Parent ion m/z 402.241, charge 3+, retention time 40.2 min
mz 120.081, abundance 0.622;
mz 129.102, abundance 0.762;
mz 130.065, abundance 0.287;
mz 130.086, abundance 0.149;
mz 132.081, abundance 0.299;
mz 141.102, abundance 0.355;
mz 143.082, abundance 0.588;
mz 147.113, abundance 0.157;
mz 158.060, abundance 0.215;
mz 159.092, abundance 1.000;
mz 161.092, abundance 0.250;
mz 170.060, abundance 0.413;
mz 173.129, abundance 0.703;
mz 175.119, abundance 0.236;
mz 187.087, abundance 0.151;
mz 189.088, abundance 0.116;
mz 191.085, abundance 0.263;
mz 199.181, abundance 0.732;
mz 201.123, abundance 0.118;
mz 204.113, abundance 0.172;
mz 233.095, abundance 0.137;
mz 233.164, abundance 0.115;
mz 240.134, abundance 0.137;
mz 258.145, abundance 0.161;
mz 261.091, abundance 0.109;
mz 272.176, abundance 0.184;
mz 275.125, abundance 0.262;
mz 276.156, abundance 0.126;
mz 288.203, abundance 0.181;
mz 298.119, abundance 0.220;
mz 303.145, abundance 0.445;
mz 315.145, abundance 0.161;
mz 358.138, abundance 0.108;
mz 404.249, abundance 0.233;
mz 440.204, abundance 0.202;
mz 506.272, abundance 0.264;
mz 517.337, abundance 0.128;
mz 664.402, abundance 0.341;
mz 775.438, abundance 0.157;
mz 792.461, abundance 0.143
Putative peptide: IIWQFIKEK
ID confidence: 0.99
Elemental formula: C60H93N13O13; Monoisotopic mass: 1203.7016 Da; Share of listed intensity explained: 41%; Bond coverage: 6 of 8; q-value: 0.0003; Protein match: Isocitrate dehydrogenase [NADP], mitochondrial (Idh2, P54071); Precursor neutral mass: 1203.701 Da
Fragment matches:
120.08 → immonium F
129.10 → y1-H2O
130.09 → y1-NH3
147.11 → y1
159.09 → immonium W
199.18 → a2
258.15 → y2-H2O
276.16 → y2
404.25 → y3
517.34 → y4
664.40 → y5
775.44 → y6-NH3
792.46 → y6

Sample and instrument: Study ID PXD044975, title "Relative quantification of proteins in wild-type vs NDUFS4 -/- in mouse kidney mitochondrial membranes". This sample is of Mus musculus origin. Experimental condition: material: kidney mitochondrial membranes; genotype: wild type; health: healthy; time: age 4-5 weeks. Proteins were subjected to digestion with trypsin. Recorded with HCD fragmentation (instrument: Q Exactive HF).